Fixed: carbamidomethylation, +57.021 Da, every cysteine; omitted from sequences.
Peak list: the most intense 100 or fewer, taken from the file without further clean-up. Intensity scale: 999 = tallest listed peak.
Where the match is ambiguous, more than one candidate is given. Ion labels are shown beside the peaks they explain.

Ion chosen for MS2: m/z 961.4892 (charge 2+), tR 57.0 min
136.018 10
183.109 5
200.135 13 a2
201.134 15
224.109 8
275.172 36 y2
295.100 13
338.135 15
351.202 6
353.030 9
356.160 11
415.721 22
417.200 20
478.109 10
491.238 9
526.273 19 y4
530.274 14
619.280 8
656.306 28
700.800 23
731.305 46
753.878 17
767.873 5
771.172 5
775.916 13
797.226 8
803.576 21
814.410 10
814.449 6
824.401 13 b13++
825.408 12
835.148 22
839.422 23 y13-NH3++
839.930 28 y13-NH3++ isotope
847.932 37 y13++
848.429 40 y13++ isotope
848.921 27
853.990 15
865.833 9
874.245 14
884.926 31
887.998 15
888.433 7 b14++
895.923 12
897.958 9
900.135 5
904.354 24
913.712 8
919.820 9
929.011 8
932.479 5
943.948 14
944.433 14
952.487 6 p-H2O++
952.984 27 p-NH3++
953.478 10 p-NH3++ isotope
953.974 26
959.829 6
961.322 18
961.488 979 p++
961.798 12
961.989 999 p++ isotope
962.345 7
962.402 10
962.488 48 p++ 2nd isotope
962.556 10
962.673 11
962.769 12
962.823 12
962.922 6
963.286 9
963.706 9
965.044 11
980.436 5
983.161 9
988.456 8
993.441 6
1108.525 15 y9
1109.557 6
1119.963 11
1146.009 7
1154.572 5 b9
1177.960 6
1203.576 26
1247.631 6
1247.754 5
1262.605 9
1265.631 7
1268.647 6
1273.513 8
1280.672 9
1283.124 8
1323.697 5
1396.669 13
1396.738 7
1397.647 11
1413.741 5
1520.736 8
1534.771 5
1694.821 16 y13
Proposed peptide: NLPWFRPENLEHNQK
Confidence: 99%
Chemical formula: C87H128N26O24; Calculated mass: 1920.9595 Da; Precursor error: +2.3 ppm; Explained intensity: 71%; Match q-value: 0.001; Observed mass: 1920.964 Da

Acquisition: Species of origin: Morus alba. Proteins were cut into peptides with trypsin. Recorded with CID fragmentation (instrument: 6550 iFunnel Q-TOF LC/MS).